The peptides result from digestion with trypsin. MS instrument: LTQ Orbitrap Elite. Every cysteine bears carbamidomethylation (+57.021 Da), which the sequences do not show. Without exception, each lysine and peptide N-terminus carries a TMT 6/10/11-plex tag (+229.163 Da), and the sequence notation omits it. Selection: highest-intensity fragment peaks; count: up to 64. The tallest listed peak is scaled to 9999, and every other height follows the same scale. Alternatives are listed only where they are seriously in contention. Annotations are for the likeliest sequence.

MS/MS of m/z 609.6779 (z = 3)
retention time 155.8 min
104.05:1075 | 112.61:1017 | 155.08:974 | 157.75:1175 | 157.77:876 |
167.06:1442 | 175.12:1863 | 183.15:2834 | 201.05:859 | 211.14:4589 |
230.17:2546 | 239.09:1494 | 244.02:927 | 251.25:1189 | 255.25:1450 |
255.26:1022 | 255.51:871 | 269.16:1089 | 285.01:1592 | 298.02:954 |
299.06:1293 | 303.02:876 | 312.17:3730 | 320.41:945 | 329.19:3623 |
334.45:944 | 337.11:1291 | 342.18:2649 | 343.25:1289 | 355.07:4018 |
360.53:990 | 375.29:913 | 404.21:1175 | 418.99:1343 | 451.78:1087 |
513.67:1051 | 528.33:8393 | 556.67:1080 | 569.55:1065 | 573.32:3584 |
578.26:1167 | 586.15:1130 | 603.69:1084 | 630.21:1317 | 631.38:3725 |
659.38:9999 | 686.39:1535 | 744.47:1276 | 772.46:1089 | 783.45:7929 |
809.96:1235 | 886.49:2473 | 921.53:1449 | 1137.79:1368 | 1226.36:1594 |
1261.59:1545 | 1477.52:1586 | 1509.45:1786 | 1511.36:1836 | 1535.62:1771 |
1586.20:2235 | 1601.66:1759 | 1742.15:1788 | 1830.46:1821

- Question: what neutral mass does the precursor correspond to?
  1826.012 Da, i.e. (m/z − 1.00728) × 3.

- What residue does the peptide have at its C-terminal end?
  R, arginine.

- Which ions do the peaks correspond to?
  175.12 -> y1 +R | 329.19 -> y3 +PG | 573.32 -> y5 +ML | 686.39 -> y6 +L | 783.45 -> y7 +P | 343.25 -> b1 +L | 528.33 -> b3 +QG | 659.38 -> b4 +M | 772.46 -> b5 +L | 886.49 -> b6 +N | 312.17 -> y3-NH3 | 631.38 -> a4 | 342.18 -> internal PLM | 104.05 -> immonium M | 230.17 -> tag ion

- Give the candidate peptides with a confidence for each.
  LQGMLNSAPLMLPGR
Confidence in the match: 0.99
Other possibilities: none close

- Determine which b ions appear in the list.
  b1, b3, b4, b5 and b6.